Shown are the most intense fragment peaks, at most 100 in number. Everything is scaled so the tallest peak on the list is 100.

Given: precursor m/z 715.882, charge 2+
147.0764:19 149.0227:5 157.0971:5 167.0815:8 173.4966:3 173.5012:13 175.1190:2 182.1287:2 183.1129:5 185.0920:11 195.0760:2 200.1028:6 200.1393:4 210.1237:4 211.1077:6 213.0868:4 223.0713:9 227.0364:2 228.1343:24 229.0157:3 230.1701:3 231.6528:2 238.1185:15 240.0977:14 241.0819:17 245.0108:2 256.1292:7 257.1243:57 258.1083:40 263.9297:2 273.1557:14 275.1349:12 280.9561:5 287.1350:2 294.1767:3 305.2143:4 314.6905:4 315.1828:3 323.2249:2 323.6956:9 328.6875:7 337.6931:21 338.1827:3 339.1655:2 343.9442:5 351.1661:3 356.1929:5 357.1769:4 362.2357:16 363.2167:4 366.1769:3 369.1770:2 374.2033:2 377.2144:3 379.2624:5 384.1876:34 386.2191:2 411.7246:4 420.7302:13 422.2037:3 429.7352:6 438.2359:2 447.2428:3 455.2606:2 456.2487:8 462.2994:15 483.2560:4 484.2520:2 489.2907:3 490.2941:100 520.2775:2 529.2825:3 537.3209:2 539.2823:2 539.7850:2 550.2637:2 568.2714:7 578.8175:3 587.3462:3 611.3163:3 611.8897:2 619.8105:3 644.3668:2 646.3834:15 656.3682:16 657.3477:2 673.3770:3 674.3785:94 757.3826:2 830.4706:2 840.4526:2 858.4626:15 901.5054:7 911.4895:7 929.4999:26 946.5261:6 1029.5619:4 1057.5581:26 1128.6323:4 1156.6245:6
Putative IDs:
1) [+304.2071]-GQPSPSAQVQQ (99%)
Calculated mass: 1429.7486 Da
Observed mass: 1429.749 Da
Order not shown by the fragments: P5-S6
Annotated peaks:
* 147.08 = y_1
* 275.13 = y_2
* 374.20 = y_3
* 757.38 = y_7
* 362.24 = b_1
* 490.29 = b_2
* 587.35 = b_3
* 674.38 = b_4
* 858.46 = b_6
* 929.50 = b_7
* 1057.56 = b_8
* 1156.62 = b_9
* 257.12 = y_2-H2O
* 258.11 = y_2-NH3
* 356.19 = y_3-H2O
* 357.18 = y_3-NH3
* 484.25 = y_4-H2O
* 656.37 = b_4-H2O
* 657.35 = b_4-NH3
* 840.45 = b_6-H2O
* 911.49 = b_7-H2O
* 462.30 = a_2
* 646.38 = a_4
* 830.47 = a_6
* 901.51 = a_7
* 1029.56 = a_8
* 1128.63 = a_9
* 157.10 = internal PS-CO
* 167.08 = internal PS-H2O
* 185.09 = internal PS
* 200.10 = internal AQ
* 200.14 = internal QV-CO
* 228.13 = internal QV
* 238.12 = internal PSA-H2O
* 256.13 = internal PSA
* 287.14 = internal SAQ
* 369.18 = internal PSPS
* 384.19 = internal PSAQ
* 483.26 = internal PSAQV
* 568.27 = internal PSPSAQ
* 611.32 = internal PSAQVQ
* 305.21 = tag ion

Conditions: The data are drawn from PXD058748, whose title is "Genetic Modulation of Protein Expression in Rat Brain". Sample from Rattus norvegicus. Experimental condition: material: whole brain. Proteins were digested with trypsin. Instrument and fragmentation method: Orbitrap Fusion, HCD.